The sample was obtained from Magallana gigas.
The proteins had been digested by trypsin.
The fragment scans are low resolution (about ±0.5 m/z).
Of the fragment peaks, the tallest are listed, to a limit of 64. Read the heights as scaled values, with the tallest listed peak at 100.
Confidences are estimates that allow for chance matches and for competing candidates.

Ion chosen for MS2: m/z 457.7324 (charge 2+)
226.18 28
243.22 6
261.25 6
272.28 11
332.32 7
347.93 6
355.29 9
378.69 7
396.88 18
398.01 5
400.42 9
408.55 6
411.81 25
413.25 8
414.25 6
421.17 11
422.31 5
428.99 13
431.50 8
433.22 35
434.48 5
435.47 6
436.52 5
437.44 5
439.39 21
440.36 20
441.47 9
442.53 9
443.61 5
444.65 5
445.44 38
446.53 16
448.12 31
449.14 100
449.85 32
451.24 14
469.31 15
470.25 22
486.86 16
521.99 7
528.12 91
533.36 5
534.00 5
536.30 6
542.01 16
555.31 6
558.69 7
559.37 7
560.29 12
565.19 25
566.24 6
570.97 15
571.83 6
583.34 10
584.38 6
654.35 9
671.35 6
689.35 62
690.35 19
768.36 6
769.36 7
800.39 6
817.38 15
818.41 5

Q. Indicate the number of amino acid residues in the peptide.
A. Peptide length = 8 residues.

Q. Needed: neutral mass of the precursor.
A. Take the m/z, subtract 1.00728, multiply what remains by 2, and you get 913.450 Da.

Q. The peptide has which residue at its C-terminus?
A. It is lysine (K).

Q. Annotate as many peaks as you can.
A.
261.25 y2
445.44 y4
560.29 y5
689.35 y6
226.18 b2
355.29 b3
470.25 b4
654.35 b6
243.22 y2-H2O
671.35 y6-H2O
769.36 y7-NH3
449.14 p-H2O^2
690.35 y6 13C

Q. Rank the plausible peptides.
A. KPEDSPNK (highly likely, 90%) or PKEDSPNK (less likely, 5%)
The peaks leave doubt about the order of one residue pair.

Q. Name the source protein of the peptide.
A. Uncharacterized protein C1orf83 (CGI_10005390, K1QGN9), residues 386 to 393.

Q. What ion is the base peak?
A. For m/z 449.14, the assignment is p-H2O^2: the whole peptide after loss of water.